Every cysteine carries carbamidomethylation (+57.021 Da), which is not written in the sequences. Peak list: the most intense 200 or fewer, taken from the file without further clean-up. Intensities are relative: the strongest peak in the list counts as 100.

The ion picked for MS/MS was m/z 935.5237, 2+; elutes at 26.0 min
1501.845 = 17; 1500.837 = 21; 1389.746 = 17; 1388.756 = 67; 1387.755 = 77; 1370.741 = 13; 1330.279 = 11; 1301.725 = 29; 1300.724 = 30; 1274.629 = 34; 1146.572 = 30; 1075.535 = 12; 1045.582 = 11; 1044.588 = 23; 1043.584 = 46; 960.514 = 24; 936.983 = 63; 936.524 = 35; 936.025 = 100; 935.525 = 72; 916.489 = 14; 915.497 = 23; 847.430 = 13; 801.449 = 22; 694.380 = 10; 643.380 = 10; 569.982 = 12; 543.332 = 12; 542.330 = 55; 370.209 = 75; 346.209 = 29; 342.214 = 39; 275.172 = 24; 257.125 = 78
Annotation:
b3: 257.125
y3: 275.172
a4: 342.214
y4: 346.209
b4: 370.209
y6: 542.330
y6 isotope: 543.332
y7: 643.380
y15(2+): 694.380
y9: 801.449
y10: 915.497
p(2+): 935.525
p(2+) isotope: 936.025
p(2+) 2nd isotope: 936.524
y11: 1043.584
y11 isotope: 1044.588
y11 2nd isotope: 1045.582
y14: 1300.724
y14 isotope: 1301.725
y15-NH3: 1370.741
y15: 1387.755
y15 isotope: 1388.756
y16: 1500.837
y16 isotope: 1501.845
Sequences that fit:
1) AANLISGTVKNGTTPVAGAK (very high)
Mods: none
Intensity explained: 80%
Bonds covered: 11 of 19
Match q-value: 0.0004
Source protein: Chitinase ChiA (chiA, A5FB63)
Protein positions: 830-849
Organism: Flavobacterium johnsoniae
Termini: one end was not made by the enzyme
Order not shown by the fragments: A1-N3, G7-V9, G12-T13, P15-V16, G18-K20

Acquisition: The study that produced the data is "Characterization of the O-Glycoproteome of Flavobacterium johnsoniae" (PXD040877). The sample was obtained from Flavobacterium johnsoniae UW101. Proteins were cut into peptides with trypsin. The measurements were made on Orbitrap Fusion Lumos.